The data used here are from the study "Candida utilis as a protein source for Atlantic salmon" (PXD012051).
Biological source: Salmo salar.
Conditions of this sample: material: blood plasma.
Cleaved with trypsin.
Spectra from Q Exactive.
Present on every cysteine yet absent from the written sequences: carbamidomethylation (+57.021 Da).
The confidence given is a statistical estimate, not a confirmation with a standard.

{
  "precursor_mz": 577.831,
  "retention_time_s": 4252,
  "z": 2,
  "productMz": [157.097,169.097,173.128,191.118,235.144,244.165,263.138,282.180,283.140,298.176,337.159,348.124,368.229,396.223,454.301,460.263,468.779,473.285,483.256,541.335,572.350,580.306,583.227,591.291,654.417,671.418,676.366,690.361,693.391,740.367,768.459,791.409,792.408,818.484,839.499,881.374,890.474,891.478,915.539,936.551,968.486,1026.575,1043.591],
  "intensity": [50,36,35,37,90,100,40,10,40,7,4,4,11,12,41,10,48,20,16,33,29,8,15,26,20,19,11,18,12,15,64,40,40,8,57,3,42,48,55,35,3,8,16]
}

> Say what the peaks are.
{"y2 +PK": 244.165, "y4 +PL": 454.301, "y5 +S": 541.335, "y6 +L": 654.417, "y7 +N": 768.459, "y8 +A": 839.499, "y9 +P": 936.551, "y9++": 468.779, "y9-NH3++": 460.263, "a2": 191.118, "internal PAN": 283.140, "internal LSP": 298.176, "internal PANL": 396.223, "internal PANLS": 483.256, "internal PANLSP": 580.306}

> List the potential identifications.
FAPANLSPLPK 99%